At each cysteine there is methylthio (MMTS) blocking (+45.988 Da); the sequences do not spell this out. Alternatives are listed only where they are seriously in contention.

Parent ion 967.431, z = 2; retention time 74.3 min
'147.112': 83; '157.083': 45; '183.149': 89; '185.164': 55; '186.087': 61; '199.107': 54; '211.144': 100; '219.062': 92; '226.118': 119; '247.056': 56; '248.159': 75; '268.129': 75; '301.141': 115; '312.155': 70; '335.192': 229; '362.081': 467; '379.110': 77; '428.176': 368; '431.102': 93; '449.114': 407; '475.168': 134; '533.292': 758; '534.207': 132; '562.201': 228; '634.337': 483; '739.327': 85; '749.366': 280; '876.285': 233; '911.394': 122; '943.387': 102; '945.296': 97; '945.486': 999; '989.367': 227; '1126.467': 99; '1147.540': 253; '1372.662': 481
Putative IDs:
1) IPCDSPQSDPVDTPTSTK (0.99)
Modified residues: only the fixed ones | Theoretical neutral mass: 1932.8445 Da | Share of listed intensity explained: 83% | Taxon: Homo sapiens | Precursor neutral mass: 1932.847 Da | Stretches of unproven order: I1-P2, C3-D4, P6-Q7, S8-D9, P10-V11, P14-T15
Peak labels:
m/z 147.112: y1
m/z 248.159: y2
m/z 335.192: y3
m/z 533.292: y5
m/z 634.337: y6
m/z 749.366: y7
m/z 945.486: y9
m/z 1147.540: y11
m/z 1372.662: y13
m/z 211.144: b2
m/z 475.168: b4
m/z 562.201: b5
m/z 989.367: b9
m/z 183.149: a2
m/z 534.207: a5
m/z 199.107: internal TP
m/z 219.062: internal PC-28
m/z 226.118: internal PQ
m/z 247.056: internal PC
m/z 312.155: internal DPV
m/z 362.081: internal PCD
m/z 428.176: internal DSPQ
m/z 449.114: internal PCDS

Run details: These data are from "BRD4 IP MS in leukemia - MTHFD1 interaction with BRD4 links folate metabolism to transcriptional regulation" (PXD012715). Species: Homo sapiens. Sample conditions: material: nuclear extract of leukemia cells; extract: BRD4 immunopurification, on-bead digest. Digest: trypsin. These are HCD spectra acquired on Q Exactive.